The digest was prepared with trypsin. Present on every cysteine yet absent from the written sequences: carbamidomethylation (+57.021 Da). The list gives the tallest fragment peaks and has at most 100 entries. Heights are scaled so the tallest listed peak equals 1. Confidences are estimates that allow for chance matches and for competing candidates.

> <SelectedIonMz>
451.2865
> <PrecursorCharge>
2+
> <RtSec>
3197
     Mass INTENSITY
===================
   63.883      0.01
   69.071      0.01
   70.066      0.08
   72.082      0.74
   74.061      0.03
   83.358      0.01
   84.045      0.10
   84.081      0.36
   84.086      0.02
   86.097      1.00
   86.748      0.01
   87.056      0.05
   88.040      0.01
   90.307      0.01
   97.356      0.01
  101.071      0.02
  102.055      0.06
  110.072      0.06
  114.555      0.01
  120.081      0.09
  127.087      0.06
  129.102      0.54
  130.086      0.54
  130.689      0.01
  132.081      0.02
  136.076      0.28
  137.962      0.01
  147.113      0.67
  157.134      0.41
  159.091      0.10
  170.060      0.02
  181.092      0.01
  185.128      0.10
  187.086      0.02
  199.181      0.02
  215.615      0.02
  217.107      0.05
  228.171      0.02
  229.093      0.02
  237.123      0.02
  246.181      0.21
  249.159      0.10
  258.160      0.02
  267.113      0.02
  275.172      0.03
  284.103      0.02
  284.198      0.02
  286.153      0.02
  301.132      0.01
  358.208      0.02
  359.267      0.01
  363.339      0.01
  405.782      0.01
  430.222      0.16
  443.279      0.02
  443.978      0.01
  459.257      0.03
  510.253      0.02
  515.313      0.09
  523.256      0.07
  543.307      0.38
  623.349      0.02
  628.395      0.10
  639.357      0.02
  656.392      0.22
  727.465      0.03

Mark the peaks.
ion	m/z
y1	147.11
y2	246.18
y3	359.27
b3	430.22
b4	543.31
b5	656.39
y1-H2O	129.10
y1-NH3	130.09
y2-H2O	228.17
a4	515.31
a5	628.40
V immonium	72.08
K-NH3 immonium	84.08
L/I immonium	86.10

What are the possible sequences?
RLCLLVK
Match probability: 0.85
Runners-up: none

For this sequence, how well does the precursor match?
The deviation from the calculated m/z of 451.2862 is +0.6 ppm.

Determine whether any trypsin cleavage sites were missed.
Cleavage did not occur after R1; the total is 1.

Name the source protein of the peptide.
Glycine--tRNA ligase beta subunit (glyS, A0AAE7PBH4, Helicobacter pylori), residues 53 to 59.